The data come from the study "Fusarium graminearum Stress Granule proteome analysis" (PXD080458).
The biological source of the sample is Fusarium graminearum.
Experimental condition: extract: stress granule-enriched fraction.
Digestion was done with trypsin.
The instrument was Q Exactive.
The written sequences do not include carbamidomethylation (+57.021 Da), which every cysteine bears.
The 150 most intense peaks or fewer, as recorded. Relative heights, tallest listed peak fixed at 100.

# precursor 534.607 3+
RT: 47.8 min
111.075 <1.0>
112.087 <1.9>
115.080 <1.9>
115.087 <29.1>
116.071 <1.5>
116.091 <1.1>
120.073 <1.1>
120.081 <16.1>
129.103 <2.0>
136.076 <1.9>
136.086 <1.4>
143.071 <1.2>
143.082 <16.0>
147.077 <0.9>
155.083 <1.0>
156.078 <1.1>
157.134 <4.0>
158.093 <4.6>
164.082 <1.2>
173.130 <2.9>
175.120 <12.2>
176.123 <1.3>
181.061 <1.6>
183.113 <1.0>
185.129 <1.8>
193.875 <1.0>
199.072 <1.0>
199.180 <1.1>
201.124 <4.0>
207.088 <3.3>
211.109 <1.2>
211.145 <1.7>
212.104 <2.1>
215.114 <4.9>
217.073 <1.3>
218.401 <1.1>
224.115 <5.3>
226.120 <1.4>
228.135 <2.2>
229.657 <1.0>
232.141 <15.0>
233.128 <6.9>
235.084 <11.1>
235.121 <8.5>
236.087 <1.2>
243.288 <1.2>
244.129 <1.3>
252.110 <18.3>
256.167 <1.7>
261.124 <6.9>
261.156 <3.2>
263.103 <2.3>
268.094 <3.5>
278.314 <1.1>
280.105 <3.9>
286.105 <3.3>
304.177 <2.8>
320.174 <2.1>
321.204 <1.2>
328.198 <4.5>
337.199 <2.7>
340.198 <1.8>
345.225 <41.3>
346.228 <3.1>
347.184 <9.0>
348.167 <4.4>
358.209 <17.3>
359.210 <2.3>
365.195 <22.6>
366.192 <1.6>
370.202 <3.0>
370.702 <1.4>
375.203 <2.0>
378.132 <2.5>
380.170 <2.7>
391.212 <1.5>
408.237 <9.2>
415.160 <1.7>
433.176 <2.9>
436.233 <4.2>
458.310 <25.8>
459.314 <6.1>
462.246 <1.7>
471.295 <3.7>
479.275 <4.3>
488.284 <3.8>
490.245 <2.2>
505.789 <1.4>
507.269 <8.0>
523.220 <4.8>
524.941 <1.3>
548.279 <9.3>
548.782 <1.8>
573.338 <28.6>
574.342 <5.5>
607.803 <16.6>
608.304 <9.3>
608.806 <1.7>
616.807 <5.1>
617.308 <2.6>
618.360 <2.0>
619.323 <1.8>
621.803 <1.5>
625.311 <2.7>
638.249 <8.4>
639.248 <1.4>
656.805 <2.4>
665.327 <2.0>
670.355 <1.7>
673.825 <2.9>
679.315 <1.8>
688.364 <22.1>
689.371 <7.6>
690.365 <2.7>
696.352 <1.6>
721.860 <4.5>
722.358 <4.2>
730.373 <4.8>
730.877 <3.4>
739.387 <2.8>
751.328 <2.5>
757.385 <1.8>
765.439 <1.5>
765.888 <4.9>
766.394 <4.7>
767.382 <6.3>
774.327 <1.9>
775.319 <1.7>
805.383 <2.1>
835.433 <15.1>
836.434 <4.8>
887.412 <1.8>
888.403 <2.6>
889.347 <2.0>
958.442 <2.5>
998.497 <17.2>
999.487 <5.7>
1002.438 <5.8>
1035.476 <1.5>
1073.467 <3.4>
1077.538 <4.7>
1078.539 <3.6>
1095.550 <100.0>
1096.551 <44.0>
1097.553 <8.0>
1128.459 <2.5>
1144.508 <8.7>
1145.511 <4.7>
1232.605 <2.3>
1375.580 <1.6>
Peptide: AALNHPYFDDILGR - confident, 99%
PTMs: none
Calculated monoisotopic mass: 1600.7998 Da
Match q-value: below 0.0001
Measured neutral mass: 1600.799 Da
Residues the ladder does not order: none
Fragment annotation: 112.087 Imm-R-NH3 | 115.087 a_2+ | 116.091 a_2+ isotope | 120.081 Imm-F | 136.076 Imm-Y | 143.082 b_2+ | 157.134 int AL-CO | 158.093 y_1-NH3+ | 175.120 y_1+ | 176.123 y_1+ isotope | 185.129 int AL | 215.114 y_2-NH3+ | 224.115 int NH-CO | 228.135 int LN | 229.657 y_4++ | 232.141 y_2+ | 233.128 int PY-CO | 235.121 int HP | 252.110 int NH | 256.167 b_3+ | 261.124 int PY | 263.103 int FD | 328.198 y_3-NH3+ | 345.225 y_3+ | 346.228 y_3+ isotope | 365.195 int LNH | 378.132 int FDD | 436.233 int ALNH | 458.310 y_4+ | 459.314 y_4+ isotope | 462.246 int LNHP | 479.275 a_5+ | 490.245 b_5-NH3+ | 507.269 b_5+ | 523.220 int PYFD | 548.279 y_9++ | 548.782 y_9++ isotope | 573.338 y_5+ | 574.342 y_5+ isotope | 607.803 y_10-H2O++ | 608.304 y_10-H2O++ isotope | 608.806 y_10-H2O++ 2nd isotope | 616.807 y_10++ | 617.308 y_10++ isotope | 638.249 int PYFDD | 639.248 int PYFDD isotope | 670.355 y_6-H2O+ | 673.825 y_11++ | 688.364 y_6+ | 689.371 y_6+ isotope | 721.860 y_12-NH3++ | 722.358 y_12-NH3++ isotope | 730.373 y_12++ | 730.877 y_12++ isotope | 739.387 a_7+ | 751.328 int PYFDDI | 765.888 y_13++ | 766.394 y_13++ isotope | 767.382 b_7+ | 835.433 y_7+ | 836.434 y_7+ isotope | 998.497 y_8+ | 1077.538 y_9-H2O+ | 1078.539 y_9-H2O+ isotope | 1095.550 y_9+ | 1096.551 y_9+ isotope | 1097.553 y_9+ 2nd isotope | 1144.508 b_10+ | 1145.511 b_10+ isotope | 1232.605 y_10+
Apparently also in the isolation window: TVPQAEGLDAMLAER, charge 3, m/z 534.27; its peaks: 201.124 b_2+ | 375.203 y_3+ | 488.284 y_4+ | 619.323 y_5+ | 690.365 y_6+